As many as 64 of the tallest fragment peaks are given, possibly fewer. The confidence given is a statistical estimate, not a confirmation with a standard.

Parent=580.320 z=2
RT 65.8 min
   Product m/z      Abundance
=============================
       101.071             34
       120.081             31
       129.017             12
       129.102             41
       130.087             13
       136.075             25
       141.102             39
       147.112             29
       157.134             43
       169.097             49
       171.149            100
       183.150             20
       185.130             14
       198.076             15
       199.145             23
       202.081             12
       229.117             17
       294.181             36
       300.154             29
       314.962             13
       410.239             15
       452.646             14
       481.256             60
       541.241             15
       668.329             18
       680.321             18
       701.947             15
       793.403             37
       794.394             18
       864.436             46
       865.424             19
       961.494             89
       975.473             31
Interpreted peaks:
147.112 → y(1)
294.181 → y(2)
680.321 → y(5)
793.403 → y(6)
864.436 → y(7)
961.494 → y(8)
481.256 → y(8)^2
199.145 → b(2)
129.102 → y(1)-H2O
130.087 → y(1)-NH3
171.149 → a(2)
141.102 → internal-PA-CO
157.134 → internal-AL-CO
169.097 → internal-PA
185.130 → internal-AL
410.239 → internal-PALQ
101.071 → imm. Q
120.081 → imm. F
Putative IDs:
1) VVPALQEEFK: confident
Mods: none | Chemical formula: C54H86N12O16 | Intensity explained: 73% | Observed mass: 1158.625 Da | Order taken from the database: Q6-E8

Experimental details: Organisms in this study: Physcomitrium patens and Arabidopsis thaliana. Digestion: trypsin. Data were collected on Q Exactive.